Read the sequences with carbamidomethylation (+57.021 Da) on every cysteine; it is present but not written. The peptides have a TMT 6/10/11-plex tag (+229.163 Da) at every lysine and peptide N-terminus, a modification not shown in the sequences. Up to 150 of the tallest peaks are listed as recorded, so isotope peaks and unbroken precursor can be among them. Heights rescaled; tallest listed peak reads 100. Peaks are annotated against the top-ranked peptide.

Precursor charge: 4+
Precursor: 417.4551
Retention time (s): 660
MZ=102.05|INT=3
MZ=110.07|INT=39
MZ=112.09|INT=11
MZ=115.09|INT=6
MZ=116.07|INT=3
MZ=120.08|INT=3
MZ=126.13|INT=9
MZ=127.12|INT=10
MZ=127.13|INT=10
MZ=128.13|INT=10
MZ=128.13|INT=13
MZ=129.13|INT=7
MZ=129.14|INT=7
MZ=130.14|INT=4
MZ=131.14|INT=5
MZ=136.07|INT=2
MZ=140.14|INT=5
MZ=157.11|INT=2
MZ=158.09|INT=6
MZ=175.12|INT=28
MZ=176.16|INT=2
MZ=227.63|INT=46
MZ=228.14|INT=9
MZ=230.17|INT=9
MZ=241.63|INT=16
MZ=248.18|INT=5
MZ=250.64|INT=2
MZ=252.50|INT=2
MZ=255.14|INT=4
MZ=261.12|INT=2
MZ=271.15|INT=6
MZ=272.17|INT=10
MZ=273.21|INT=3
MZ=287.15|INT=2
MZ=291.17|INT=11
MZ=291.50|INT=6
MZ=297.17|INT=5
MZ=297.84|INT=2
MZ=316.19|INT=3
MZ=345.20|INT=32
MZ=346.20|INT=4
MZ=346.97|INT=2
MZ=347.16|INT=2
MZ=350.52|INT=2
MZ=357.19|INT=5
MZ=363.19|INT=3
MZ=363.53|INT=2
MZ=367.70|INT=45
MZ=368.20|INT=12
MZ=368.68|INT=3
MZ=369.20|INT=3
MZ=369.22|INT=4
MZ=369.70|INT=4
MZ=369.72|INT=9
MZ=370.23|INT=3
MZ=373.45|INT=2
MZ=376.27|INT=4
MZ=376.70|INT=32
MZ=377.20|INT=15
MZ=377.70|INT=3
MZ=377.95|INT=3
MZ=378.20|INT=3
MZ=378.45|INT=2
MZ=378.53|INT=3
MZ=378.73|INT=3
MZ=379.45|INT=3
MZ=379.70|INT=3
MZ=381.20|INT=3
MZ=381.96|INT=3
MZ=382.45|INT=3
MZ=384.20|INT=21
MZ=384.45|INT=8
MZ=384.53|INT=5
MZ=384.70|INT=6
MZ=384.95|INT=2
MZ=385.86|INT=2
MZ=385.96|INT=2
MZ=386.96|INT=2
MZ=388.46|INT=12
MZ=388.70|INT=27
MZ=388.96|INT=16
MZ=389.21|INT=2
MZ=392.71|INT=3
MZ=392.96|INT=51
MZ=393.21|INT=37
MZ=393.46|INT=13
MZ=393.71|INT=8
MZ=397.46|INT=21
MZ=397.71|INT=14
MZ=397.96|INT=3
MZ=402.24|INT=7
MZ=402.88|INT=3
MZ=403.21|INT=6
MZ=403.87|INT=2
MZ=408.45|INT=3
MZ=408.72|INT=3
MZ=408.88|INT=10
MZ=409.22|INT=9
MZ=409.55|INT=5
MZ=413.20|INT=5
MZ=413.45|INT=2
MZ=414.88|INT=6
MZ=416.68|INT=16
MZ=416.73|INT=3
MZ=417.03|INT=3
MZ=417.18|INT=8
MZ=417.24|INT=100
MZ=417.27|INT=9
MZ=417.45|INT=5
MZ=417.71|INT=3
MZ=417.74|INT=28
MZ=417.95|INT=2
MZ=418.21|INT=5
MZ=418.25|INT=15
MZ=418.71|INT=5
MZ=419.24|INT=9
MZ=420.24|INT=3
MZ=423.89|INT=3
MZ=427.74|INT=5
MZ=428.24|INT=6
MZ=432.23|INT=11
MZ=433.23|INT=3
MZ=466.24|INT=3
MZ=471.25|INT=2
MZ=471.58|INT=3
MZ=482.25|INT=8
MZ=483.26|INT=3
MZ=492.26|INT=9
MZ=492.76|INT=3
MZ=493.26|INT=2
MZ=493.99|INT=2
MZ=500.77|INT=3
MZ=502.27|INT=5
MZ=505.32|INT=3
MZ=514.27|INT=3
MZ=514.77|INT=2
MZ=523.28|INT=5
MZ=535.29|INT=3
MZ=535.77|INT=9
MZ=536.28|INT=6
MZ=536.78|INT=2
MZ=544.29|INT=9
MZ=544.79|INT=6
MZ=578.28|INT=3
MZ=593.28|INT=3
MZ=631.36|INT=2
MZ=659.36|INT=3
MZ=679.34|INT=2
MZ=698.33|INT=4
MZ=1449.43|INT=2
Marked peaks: [(175.12, "y1"), (272.17, "y2"), (419.24, "y3"), (593.28, "y9(2+)"), (345.20, "b1"), (482.25, "b2"), (241.63, "b2(2+)"), (698.33, "b4"), (157.11, "y1-H2O"), (158.09, "y1-NH3"), (255.14, "y2-NH3"), (502.27, "y4-H3PO4"), (500.77, "y8-H3PO4(2+)"), (544.29, "y9-H3PO4(2+)"), (392.96, "precursor-H3PO4(4+)"), (413.20, "precursor-NH3(4+)"), (417.45, "precursor(4+)"), (102.05, "Imm-E"), (110.07, "Imm-H"), (112.09, "Imm-R-NH3"), (120.08, "Imm-F"), (230.17, "cleaved tag"), (126.13, "tag reporter"), (127.12, "tag reporter"), (127.13, "tag reporter"), (128.13, "tag reporter"), (128.13, "tag reporter"), (129.13, "tag reporter"), (129.14, "tag reporter"), (130.14, "tag reporter"), (131.14, "tag reporter"), (346.20, "b1 isotope"), (393.21, "precursor-H3PO4(4+) isotope"), (393.46, "precursor-H3PO4(4+) 2nd isotope"), (393.71, "precursor-H3PO4(4+) 3rd isotope"), (413.45, "precursor-NH3(4+) isotope"), (420.24, "y3 isotope"), (483.26, "b2 isotope")]
Best hit: DHSEGRRT[Phospho]FPR
Confidence in the match: 0.75
Alternative assignments: DHS[Phospho]EGRRTFPR (prob. 0.25)

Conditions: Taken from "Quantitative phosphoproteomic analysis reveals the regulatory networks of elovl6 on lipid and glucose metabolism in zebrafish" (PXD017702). Derived from Danio rerio. Sample details: material: liver; extract: IMAC phosphopeptide enrichment; tmt mix: wild type and elovl6 knockout livers. Cleavage enzyme: trypsin. The spectra come from Q Exactive Plus, and fragmentation was by HCD.